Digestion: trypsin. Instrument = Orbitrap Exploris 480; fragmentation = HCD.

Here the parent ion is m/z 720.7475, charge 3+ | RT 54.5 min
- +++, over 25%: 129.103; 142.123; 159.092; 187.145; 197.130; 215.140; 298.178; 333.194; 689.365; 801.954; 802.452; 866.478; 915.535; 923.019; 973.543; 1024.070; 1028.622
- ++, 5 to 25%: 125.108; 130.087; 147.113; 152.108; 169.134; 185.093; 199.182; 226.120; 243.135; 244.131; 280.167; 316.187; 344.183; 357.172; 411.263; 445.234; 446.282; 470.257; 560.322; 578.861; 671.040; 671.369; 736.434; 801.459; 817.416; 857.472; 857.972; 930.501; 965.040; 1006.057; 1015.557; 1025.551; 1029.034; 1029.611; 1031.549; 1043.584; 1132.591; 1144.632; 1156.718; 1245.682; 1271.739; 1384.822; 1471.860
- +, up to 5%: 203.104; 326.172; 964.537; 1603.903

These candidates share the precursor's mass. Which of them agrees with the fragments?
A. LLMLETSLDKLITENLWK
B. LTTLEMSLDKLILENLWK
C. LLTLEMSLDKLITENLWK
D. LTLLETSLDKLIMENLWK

Option: B; peptide: LTTLEMSLDKLILENLWK. Count of matched b and y ions: 10 for A, 24 for B, 10 for C and 11 for D.

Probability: 90%
Ions assigned:
- 129.103: y1-H2O+
- 130.087: y1-NH3+
- 147.113: y1+
- 159.092: W immonium
- 185.093: TT-H2O internal
- 187.145: a2+
- 197.130: b2-H2O+
- 203.104: TT internal
- 215.140: b2+
- 243.135: LE internal
- 244.131: DK internal
- 298.178: b3-H2O+
- 316.187: b3+
- 326.172: TLE-H2O internal
- 333.194: y2+
- 344.183: TLE internal
- 411.263: b4-H2O+
- 445.234: TTLE internal
- 446.282: y3+
- 560.322: y4+
- 578.861: y9++
- 671.369: b12-NH3++
- 689.365: b6+
- 736.434: b13++
- 801.954: y13++
- 802.452: y6+
- 857.472: y14-H2O++
- 857.972: b15++
- 866.478: y14++
- 915.535: y7+
- 923.019: y15++
- 964.537: y16-H2O++
- 965.040: y16-NH3++
- 973.543: y16++
- 1015.557: y17-NH3++
- 1024.070: y17++
- 1028.622: y8+
- 1132.591: b10+
- 1156.718: y9+
- 1245.682: b11+
- 1271.739: y10+
- 1384.822: y11+
- 1471.860: b13+